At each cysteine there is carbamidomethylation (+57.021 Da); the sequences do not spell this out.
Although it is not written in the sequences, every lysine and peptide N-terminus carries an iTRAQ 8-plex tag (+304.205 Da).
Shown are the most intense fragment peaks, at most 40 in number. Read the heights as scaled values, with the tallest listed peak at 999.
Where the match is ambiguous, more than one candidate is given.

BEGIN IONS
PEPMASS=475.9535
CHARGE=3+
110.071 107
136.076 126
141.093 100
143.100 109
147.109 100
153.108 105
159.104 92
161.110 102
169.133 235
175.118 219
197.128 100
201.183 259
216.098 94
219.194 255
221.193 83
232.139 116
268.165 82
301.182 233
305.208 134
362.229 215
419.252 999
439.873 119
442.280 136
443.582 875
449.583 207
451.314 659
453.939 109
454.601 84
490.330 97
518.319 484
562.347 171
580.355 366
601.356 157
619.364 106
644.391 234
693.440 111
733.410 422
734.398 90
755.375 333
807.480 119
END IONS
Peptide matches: {"NVTNLEK": "99%"}
Modified residues: only the fixed ones | Elemental formula: C48[13C]14H108N16[15N]2O19 | Intensity explained: 44% | Bond coverage: 6 of 6 | Precursor neutral mass: 1424.839 Da | Order not shown by the fragments: none
Identified fragments: 419.252 = b_1; 451.314 = y_1; 518.319 = b_2; 733.410 = b_4; 580.355 = y_2; 562.347 = y_2-H2O; 601.356 = b_3-H2O; 305.208 = cleaved tag; 807.480 = y_4; 693.440 = y_3; 619.364 = b_3; 216.098 = TN internal

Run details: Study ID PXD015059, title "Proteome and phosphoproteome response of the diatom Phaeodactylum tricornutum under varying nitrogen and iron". The sample was taken from Phaeodactylum tricornutum. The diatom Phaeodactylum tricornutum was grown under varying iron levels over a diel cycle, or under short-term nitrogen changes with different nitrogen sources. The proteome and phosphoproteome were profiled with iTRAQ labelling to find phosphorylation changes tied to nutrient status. The sample: material: cells; fraction: fraction 2. Tandem mass spectra were obtained on LTQ Orbitrap Velos.